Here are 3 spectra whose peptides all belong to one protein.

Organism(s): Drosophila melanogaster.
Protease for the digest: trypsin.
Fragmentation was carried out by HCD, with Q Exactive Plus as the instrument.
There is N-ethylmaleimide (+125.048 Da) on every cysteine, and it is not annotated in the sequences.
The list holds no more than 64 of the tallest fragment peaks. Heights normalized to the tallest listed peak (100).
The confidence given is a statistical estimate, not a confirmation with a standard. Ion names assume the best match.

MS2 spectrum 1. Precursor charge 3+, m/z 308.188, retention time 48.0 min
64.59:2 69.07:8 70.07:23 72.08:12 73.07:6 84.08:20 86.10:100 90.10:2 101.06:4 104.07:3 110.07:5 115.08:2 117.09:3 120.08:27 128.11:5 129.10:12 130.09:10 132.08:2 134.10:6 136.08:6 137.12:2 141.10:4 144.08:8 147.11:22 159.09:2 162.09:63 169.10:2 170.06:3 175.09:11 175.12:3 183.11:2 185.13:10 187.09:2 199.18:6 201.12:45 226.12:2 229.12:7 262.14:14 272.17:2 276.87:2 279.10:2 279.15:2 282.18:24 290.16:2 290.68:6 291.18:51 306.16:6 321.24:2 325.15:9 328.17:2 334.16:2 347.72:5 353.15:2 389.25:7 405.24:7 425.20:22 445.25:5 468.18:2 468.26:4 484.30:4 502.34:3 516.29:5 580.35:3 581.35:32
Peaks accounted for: Imm-P (70.07), Imm-L/I (86.10), Imm-Y (136.08), y1 (185.13), a2 (201.12), b2 (229.12), y4++ (291.18), y2 (321.24), y5++ (347.72), y6++ (405.24), y3 (484.30), y4 (581.35)
Candidates:
- IDIPYK(+8)R(+10) | 0.99

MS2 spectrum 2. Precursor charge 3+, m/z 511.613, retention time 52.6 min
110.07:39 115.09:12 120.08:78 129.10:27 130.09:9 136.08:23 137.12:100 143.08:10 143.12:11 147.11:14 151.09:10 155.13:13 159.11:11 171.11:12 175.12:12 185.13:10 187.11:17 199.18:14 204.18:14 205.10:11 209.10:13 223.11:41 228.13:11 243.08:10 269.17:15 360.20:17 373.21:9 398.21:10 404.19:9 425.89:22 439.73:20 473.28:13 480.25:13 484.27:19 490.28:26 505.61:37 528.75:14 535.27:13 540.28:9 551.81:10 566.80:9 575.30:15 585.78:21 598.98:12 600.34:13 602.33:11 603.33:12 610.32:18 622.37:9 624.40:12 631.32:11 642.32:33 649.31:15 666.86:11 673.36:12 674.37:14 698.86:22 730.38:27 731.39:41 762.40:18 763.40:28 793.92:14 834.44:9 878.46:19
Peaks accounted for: Imm-H (110.07), Imm-F (120.08), y1-H2O (137.12), y1 (155.13), y3 (269.17), y4 (398.21), prec-CH4SO+++ (490.28), prec-H2O+++ (505.61), y9++ (528.75), y5 (535.27), y10++ (585.78), y11-CH4SO++ (610.32), b5 (624.40), y11++ (642.32), y6 (649.31), y12-CH4SO++ (666.86), y12++ (698.86), y7 (762.40)
Candidates:
- K(+8)IINFM(ox)LNHEGGK(+8) | 0.99

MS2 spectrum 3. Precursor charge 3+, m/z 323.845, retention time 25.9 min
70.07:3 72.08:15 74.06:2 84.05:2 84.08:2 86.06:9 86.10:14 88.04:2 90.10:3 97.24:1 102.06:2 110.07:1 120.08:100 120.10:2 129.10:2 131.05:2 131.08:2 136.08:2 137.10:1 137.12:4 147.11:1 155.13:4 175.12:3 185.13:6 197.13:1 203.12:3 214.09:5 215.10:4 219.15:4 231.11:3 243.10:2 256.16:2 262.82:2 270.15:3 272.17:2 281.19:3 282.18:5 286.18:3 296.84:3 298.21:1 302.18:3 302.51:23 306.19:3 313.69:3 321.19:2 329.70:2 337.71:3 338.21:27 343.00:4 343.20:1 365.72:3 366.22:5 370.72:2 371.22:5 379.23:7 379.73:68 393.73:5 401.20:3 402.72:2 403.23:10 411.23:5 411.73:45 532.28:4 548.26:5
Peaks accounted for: Imm-P (70.07), Imm-L/I (86.10), Imm-F (120.08), y1 (185.13), b2-CH4SO (231.11), y4++ (281.19), y2 (282.18), prec-CH4SO+++ (302.51), y5-NH3++ (329.70), y5++ (338.21), y6-CH4SO++ (379.73), y6++ (411.73)
Candidates:
- FM(ox)NLR(+10)PR(+10) | 0.95

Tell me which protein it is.
Protein croquemort (crq, Q27367).

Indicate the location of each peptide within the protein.
KIINFMLNHEGGK (159-171), IDIPYKR (202-208), FMNLRPR (287-293).

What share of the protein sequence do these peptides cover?
5% (27 of 491 residues).